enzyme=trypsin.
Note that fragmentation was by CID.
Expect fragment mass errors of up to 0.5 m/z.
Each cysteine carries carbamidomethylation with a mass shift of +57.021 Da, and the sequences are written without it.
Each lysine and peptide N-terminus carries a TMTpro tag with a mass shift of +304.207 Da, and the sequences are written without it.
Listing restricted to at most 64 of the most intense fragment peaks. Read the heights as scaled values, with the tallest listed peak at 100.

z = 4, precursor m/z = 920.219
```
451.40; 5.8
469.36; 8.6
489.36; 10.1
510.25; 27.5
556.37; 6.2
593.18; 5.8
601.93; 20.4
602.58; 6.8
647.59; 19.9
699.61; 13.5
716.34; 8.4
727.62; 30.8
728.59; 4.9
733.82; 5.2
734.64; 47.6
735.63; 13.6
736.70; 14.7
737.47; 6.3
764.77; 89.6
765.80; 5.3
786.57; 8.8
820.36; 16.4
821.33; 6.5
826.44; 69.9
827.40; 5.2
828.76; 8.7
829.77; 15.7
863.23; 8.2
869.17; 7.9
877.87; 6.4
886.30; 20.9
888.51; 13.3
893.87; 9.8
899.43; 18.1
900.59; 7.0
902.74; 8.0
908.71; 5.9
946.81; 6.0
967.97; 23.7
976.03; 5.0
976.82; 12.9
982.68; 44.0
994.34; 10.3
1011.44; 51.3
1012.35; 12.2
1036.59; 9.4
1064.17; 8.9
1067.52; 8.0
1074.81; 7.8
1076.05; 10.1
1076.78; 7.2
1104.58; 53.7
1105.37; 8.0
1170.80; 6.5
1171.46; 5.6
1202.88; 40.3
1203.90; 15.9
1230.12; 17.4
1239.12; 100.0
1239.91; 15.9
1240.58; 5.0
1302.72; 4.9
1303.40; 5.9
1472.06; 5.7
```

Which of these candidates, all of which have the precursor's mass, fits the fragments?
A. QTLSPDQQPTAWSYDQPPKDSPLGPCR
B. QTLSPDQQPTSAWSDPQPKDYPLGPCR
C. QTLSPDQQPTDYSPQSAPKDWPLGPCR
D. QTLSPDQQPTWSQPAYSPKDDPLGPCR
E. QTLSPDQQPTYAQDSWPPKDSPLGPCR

Candidate A: QTLSPDQQPTAWSYDQPPKDSPLGPCR. Matched b and y ion counts: 22 for A, 13 for B, 15 for C, 12 for D and 18 for E.

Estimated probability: 99%
Fragment ions: 764.77 y11++; 826.44 y19+++; 1011.44 y15++ or y24+++; 734.64 b4+; 1202.88 b8+; 967.97 y14++; 886.30 y13++; 647.59 b3+; 1203.90 b8+ iso1; 829.77 b12++; 736.70 y16+++ or b11++; 735.63 b4+ iso1; 699.61 y6+; 1076.05 b16++; 489.36 y4+; 786.57 y7+; 828.76 y12++; 716.34 y10++; 869.17 y20+++; 1074.81 b7+; 602.58 y5+; 946.81 b6+; 451.40 y8++; 1472.06 b11+; 1302.72 y20++